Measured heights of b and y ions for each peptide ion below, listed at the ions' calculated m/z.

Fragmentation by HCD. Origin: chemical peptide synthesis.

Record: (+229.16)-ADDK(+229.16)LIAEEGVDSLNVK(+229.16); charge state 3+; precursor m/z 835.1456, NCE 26
376.276 = 60 (y1)
531.261 = 20 (b3)
557.847 = 40 (b6^2)
589.387 = 40 (y3)
593.366 = 20 (b7^2)
657.887 = 40 (b8^2)
722.408 = 60 (b9^2)
750.919 = 20 (b10^2)
789.503 = 40 (y5)
800.453 = 60 (b11^2)
857.967 = 100 (b12^2)
901.483 = 40 (b13^2)
904.530 = 40 (y6)
958.025 = 20 (b14^2)
987.088 = 20 (y14^2)
1015.046 = 20 (b15^2)
1060.620 = 20 (y8)
1064.581 = 20 (b16^2)

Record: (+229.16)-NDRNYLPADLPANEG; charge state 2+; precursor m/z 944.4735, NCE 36
205.082 = 2 (y2)
319.125 = 5 (y3)
344.213 = 4 (b1)
390.162 = 2 (y4)
459.240 = 6 (b2)
487.215 = 18 (y5)
551.796 = 5 (b7^2)
587.314 = 5 (b8^2)
600.299 = 3 (y6)
615.341 = 6 (b3)
644.828 = 100 (b9^2)
701.370 = 16 (b10^2)
749.896 = 8 (b11^2)
785.415 = 5 (b12^2)
842.436 = 3 (b13^2)
883.416 = 1 (y9)
892.447 = 5 (b5)
1005.531 = 10 (b6)
1173.621 = 2 (b8)
1288.648 = 43 (b9)
1401.732 = 7 (b10)

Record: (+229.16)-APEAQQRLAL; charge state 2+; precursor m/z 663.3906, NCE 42
132.102 = 5 (y1)
203.139 = 8 (y2)
301.207 = 100 (b1)
398.260 = 4 (b2)
472.324 = 7 (y4)
505.783 = 30 (b7^2)
513.291 = 4 (y9^2)
527.303 = 59 (b3)
562.325 = 5 (b8^2)
597.843 = 4 (b9^2)
598.340 = 46 (b4)
600.383 = 7 (y5)
726.398 = 36 (b5)
728.441 = 5 (y6)
799.478 = 42 (y7)
854.457 = 11 (b6)
928.521 = 9 (y8)
1025.574 = 74 (y9)

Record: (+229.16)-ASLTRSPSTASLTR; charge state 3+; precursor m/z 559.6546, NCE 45
175.119 = 100 (y1)
195.129 = 1 (y3^2)
276.167 = 13 (y2)
301.207 = 27 (b1)
379.740 = 23 (b5^2)
388.239 = 68 (b2)
389.251 = 15 (y3)
416.730 = 2 (y8^2)
423.256 = 7 (b6^2)
460.246 = 2 (y9^2)
476.283 = 17 (y4)
501.323 = 59 (b3)
515.298 = 9 (b8^2)
538.296 = 2 (y10^2)
547.320 = 22 (y5)
565.822 = 20 (b9^2)
588.820 = 2 (y11^2)
601.341 = 22 (b10^2)
602.371 = 27 (b4)
644.857 = 20 (b11^2)
645.362 = 15 (y12^2)
648.367 = 22 (y6)
688.878 = 4 (y13^2)
701.399 = 3 (b12^2)
735.400 = 36 (y7)
751.922 = 5 (b13^2)
758.472 = 2 (b5)
832.452 = 55 (y8)
919.484 = 32 (y9)
1029.589 = 2 (b8)
1201.674 = 2 (b10)
1288.706 = 3 (b11)
1289.717 = 2 (y12)

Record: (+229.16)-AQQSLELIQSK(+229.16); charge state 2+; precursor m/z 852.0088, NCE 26
301.207 = 55 (b1)
376.276 = 47 (y1)
429.266 = 52 (b2)
463.308 = 77 (y2)
530.334 = 1 (y7^2)
557.324 = 53 (b3)
591.366 = 100 (y3)
644.357 = 37 (b4)
701.909 = 3 (y10^2)
704.450 = 56 (y4)
757.441 = 43 (b5)
817.534 = 63 (y5)
886.483 = 82 (b6)
946.577 = 44 (y6)
999.567 = 68 (b7)
1059.661 = 23 (y7)
1112.651 = 66 (b8)
1146.693 = 41 (y8)
1240.710 = 38 (b9)
1274.752 = 26 (y9)
1327.742 = 15 (b10)
1402.810 = 26 (y10)

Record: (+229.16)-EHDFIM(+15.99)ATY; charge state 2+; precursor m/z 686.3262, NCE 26
182.081 = 4 (y1)
283.129 = 9 (y2)
354.166 = 2 (y3)
359.213 = 1 (b1)
379.687 = 19 (b4^2)
436.229 = 22 (b5^2)
496.272 = 3 (b2)
501.201 = 3 (y4)
509.747 = 100 (b6^2)
545.265 = 46 (b7^2)
595.789 = 18 (b8^2)
611.299 = 13 (b3)
758.367 = 21 (b4)
871.451 = 38 (b5)
1018.487 = 13 (b6)
1089.524 = 7 (b7)

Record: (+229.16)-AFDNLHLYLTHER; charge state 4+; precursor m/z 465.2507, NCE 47
175.119 = 64 (y1)
221.114 = 21 (y3^2)
271.638 = 4 (y4^2)
301.207 = 58 (b1)
304.162 = 42 (y2)
441.220 = 37 (y3)
448.276 = 30 (b2)
464.248 = 16 (b6^2)
520.790 = 1 (b7^2)
542.268 = 29 (y4)
563.303 = 100 (b3)
655.352 = 16 (y5)
677.346 = 80 (b4)
790.430 = 55 (b5)
818.416 = 16 (y6)
931.500 = 6 (y7)
1068.558 = 1 (y8)

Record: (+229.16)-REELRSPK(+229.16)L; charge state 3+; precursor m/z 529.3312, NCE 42
132.102 = 6 (y1)
293.710 = 6 (y3^2)
322.682 = 13 (b3^2)
386.271 = 26 (b1)
415.276 = 16 (y5^2)
457.274 = 21 (b5^2)
471.819 = 100 (y6^2)
489.360 = 16 (y2)
515.314 = 37 (b2)
536.340 = 18 (y7^2)
586.413 = 58 (y3)
600.861 = 11 (y8^2)
644.357 = 31 (b3)
673.445 = 35 (y4)
757.441 = 11 (b4)

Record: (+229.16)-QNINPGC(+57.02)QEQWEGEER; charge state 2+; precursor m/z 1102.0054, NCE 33
175.119 = 22 (y1)
304.162 = 21 (y2)
358.229 = 36 (b1)
433.204 = 3 (y3)
472.272 = 47 (b2)
490.226 = 36 (y4)
585.356 = 47 (b3)
619.268 = 9 (y5)
699.399 = 100 (b4)
752.810 = 3 (y12^2)
796.451 = 3 (b5)
805.348 = 9 (y6)
853.473 = 4 (b6)
933.406 = 11 (y7)
1013.504 = 6 (b7)
1062.449 = 5 (y8)
1141.562 = 5 (b8)
1190.507 = 4 (y9)
1270.605 = 7 (b9)
1350.538 = 3 (y10)
1398.663 = 5 (b10)
1407.559 = 6 (y11)
1504.612 = 34 (y12)
1618.655 = 10 (y13)
1713.785 = 2 (b12)
1731.739 = 2 (y14)
1845.782 = 3 (y15)

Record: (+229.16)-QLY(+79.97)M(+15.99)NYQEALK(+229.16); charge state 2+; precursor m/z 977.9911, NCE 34
358.229 = 84 (b1)
376.276 = 100 (y1)
471.313 = 39 (b2)
489.360 = 38 (y2)
560.397 = 51 (y3)
689.440 = 23 (y4)
714.343 = 26 (b3)
817.498 = 16 (y5)
861.378 = 4 (b4)
975.421 = 5 (b5)
980.561 = 13 (y6)
1094.604 = 7 (y7)
1138.484 = 4 (b6)
1241.640 = 3 (y8)
1266.543 = 3 (b7)
1395.585 = 4 (b8)
1466.622 = 3 (b9)
1484.669 = 2 (y9)
1579.707 = 3 (b10)
1597.753 = 3 (y10)

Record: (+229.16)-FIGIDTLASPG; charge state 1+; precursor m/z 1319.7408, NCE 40
173.092 = 5 (y2)
260.124 = 1 (y3)
377.239 = 100 (b1)
490.323 = 36 (b2)
547.344 = 57 (b3)
660.428 = 12 (b4)
775.455 = 59 (b5)
876.503 = 14 (b6)
989.587 = 4 (b7)